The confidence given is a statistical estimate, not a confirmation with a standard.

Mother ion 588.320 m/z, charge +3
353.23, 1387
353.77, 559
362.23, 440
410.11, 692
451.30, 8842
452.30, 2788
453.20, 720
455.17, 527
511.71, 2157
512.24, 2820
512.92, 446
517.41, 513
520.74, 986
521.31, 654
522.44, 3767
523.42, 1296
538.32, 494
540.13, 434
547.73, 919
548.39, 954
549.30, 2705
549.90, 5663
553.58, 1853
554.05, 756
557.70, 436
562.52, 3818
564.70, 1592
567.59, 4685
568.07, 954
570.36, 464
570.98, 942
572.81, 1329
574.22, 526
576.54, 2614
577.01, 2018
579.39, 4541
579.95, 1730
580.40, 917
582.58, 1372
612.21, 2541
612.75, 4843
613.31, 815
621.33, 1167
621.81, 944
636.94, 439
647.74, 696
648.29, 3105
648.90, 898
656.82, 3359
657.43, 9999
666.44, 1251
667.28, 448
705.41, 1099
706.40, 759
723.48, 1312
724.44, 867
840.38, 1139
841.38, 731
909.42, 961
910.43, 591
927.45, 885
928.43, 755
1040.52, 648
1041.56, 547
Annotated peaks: 362.23 y5^2; 451.30 y1; 520.74 b7^2; 522.44 y2; 523.42 y2 iso1; 549.30 b2-H2O or b8^2; 579.39 y3; 582.58 p-H2O^3; 621.33 b10^2; 656.82 b11^2 or y11^2; 666.44 y4; 667.28 y4 iso1; 705.41 y5-H2O; 723.48 y5; 840.38 b5; 841.38 b5 iso1; 909.42 b6-H2O; 910.43 b6-H2O iso1; 927.45 b6; 1040.52 b7; 1041.56 b7 iso1
Sequence: (+304.21)-FDSDASLGSGAK(+304.21) (99%)
Mods: a TMTpro tag on the N-terminus and a TMTpro tag on K12
Formula: C64[13C]14H125N15[15N]4O26
Bond coverage: 7 of 11
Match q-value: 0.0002
Neutral mass: 1761.938 Da
Stretches of unproven order: F1-A5

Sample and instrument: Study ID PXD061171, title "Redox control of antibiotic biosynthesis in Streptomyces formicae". Origin (species): Streptomyces formicae. Sample details: material: whole-cell biomass; medium: SFM agar; time: 5 days growth. The protease here was trypsin. Mass spectrometer: Orbitrap Eclipse. Fragmentation method: CID. Fragment masses are of low resolution, good to about 0.5 m/z.